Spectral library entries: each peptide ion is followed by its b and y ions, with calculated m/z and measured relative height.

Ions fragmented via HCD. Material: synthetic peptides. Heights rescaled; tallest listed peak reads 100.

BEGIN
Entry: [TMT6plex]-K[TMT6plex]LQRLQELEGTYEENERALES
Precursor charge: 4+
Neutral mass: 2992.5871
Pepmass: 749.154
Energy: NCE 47
# Ion m/z | Abundance | assignment
106.050 | 46 | y1
235.092 | 4 | y2
294.218 | 14 | b1++
328.895 | 11 | b4+++
350.760 | 10 | b2++
409.276 | 16 | b6+++
414.789 | 22 | b3++
452.291 | 62 | b7+++
489.985 | 22 | b8+++
492.840 | 23 | b4++
532.999 | 36 | b9+++
549.382 | 31 | b5++
552.007 | 28 | b10+++
575.315 | 27 | y5
585.689 | 10 | b11+++
587.428 | 23 | b1
613.411 | 34 | b6++
677.932 | 100 | b7++
700.512 | 5 | b2
704.357 | 12 | y6
734.474 | 24 | b8++
798.995 | 49 | b9++
818.400 | 32 | y7
827.506 | 42 | b10++
859.134 | 5 | b17+++
878.030 | 13 | b11++
947.443 | 32 | y8
1024.083 | 4 | b13++
1076.485 | 26 | y9
1210.147 | 3 | b16++
1239.549 | 8 | y10
END

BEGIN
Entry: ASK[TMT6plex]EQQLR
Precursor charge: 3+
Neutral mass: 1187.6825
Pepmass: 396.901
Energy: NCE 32
# Ion m/z | Abundance | assignment
159.076 | 19 | b2
175.119 | 100 | y1
288.203 | 28 | y2
416.262 | 60 | y3
515.814 | 87 | y6++
544.320 | 51 | y4
559.330 | 61 | y7++
645.377 | 9 | b4
673.363 | 52 | y5
END

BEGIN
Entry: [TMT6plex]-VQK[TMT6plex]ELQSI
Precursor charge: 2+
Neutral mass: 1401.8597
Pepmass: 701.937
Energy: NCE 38
# Ion m/z | Abundance | assignment
132.102 | 4 | y1
219.134 | 4 | y2
329.239 | 38 | b1
347.193 | 2 | y3
457.297 | 19 | b2
472.302 | 100 | b4++
528.845 | 57 | b5++
592.874 | 87 | b6++
636.390 | 28 | b7++
814.555 | 3 | b3
943.598 | 9 | b4
946.577 | 8 | y6
1074.636 | 12 | y7
END

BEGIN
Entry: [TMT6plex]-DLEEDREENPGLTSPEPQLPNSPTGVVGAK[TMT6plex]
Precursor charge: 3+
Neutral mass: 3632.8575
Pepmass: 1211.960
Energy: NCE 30
# Ion m/z | Abundance | assignment
345.197 | 38 | b1
376.276 | 16 | y1
447.313 | 8 | y2
504.334 | 29 | y3
587.324 | 7 | b3
603.403 | 22 | y4
628.364 | 20 | y11++
680.315 | 14 | b9++
684.906 | 7 | y12++
759.493 | 9 | y6
797.462 | 45 | y14++
813.894 | 8 | b12++
831.393 | 16 | b5
864.418 | 11 | b13++
907.934 | 15 | b14++
910.509 | 17 | y16++
957.593 | 33 | y8
1020.982 | 47 | b16++
1044.625 | 13 | y9
1133.537 | 31 | b18++
1190.079 | 60 | b19++
1255.721 | 100 | y11
1359.623 | 11 | b9
1593.916 | 14 | y14
END